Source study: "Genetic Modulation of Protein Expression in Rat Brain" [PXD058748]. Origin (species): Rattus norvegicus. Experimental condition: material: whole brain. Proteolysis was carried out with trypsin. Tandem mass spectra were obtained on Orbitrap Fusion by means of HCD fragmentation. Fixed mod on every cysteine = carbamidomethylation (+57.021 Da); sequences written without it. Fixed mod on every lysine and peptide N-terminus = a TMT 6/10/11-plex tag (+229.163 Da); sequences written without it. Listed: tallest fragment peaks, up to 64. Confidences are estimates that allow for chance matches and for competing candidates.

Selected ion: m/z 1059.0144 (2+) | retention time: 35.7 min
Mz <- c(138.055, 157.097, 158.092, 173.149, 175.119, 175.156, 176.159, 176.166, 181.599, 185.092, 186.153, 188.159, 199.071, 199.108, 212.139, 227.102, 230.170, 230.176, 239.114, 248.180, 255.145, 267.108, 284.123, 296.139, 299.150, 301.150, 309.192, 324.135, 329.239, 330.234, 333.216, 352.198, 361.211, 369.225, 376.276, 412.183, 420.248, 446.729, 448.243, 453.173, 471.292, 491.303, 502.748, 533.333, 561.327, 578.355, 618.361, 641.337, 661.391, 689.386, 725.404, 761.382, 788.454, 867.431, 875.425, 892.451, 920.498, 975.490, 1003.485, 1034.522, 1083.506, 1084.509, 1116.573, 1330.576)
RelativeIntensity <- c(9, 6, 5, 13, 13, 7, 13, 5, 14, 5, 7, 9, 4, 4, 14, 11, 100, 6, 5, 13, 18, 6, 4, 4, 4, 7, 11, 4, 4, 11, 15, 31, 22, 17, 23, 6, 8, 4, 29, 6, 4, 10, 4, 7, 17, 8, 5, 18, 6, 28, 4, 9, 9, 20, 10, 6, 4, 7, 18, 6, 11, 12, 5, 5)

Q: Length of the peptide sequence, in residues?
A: Its length is 17 residues.

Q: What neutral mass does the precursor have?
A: Using (m/z − 1.00728) × 2, the mass is 2116.014 Da.

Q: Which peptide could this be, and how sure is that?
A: MSLQVMDSEPEGQSPPR (high)

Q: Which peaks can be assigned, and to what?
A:
- 158.09: y1-17
- 175.12: y1
- 230.17: whole tag
- 255.15: y2-17
- 284.12: int(PEG)
- 333.22: a1
- 352.20: y3-17
- 361.21: b1
- 369.23: y3
- 412.18: int(PEGQ)
- 420.25: a2
- 448.24: b2
- 533.33: a3
- 561.33: b3
- 641.34: y6
- 661.39: a4
- 689.39: b4
- 788.45: b5
- 867.43: y8
- 1034.52: b7
- 1083.51: y10
- 1084.51: y10 iso1

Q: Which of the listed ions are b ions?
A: b1, b2, b3, b4, b5 and b7.